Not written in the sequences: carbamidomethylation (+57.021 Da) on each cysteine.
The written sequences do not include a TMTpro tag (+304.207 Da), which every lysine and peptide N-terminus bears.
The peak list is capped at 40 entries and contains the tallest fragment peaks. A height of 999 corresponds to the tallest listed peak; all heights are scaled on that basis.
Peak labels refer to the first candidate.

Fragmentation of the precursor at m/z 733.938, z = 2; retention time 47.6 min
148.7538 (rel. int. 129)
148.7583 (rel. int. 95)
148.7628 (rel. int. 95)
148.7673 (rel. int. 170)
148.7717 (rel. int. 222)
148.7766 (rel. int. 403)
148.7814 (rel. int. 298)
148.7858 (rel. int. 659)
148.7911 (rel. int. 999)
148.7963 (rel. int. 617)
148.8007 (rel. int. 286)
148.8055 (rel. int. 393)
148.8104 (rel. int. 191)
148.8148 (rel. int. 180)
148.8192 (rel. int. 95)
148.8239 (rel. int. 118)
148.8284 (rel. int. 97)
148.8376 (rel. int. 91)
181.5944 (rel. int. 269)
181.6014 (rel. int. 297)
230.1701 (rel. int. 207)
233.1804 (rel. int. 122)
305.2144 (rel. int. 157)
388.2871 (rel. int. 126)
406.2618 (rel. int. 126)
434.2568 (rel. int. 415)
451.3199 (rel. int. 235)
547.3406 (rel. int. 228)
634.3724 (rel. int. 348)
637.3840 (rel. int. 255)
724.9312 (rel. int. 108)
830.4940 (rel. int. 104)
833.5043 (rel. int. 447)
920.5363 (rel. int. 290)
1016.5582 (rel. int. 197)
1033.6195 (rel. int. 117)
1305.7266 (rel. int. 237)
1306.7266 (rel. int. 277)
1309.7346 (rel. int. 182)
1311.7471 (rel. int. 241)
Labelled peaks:
- 451.3199: y1
- 637.3840: y3
- 833.5043: y5
- 920.5363: y6
- 1033.6195: y7
- 434.2568: b1
- 547.3406: b2
- 634.3724: b3
- 830.4940: b5
- 1016.5582: b7
- 406.2618: a1
- 724.9312: p-H2O(2+)
- 305.2144: tag ion
Top hit: EISPVGEK
How sure: secure, 99%
PTMs: only the fixed ones
Intensity explained: 30%
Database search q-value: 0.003
Source protein: Leucine-rich repeat flightless-interacting protein 1 (Lrrfip1, Q3UZ39)
Residues: 656-663
Taxon: Mus musculus
Neutral mass: 1465.861 Da

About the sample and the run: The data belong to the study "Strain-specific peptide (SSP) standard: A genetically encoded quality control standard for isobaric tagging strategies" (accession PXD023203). Biological source: Mus musculus. Recorded for this sample: material: liver; mixed channels: liver from 8 mouse strains (129S1/SvImJ, A/J, C57BL/6J, CAST/EiJ, NOD/ShiLtJ, NZO/HlLtJ, PWK/PhJ, WSB/EiJ). The proteins underwent trypsin digestion. Fragmentation by HCD; spectra measured on Orbitrap Eclipse.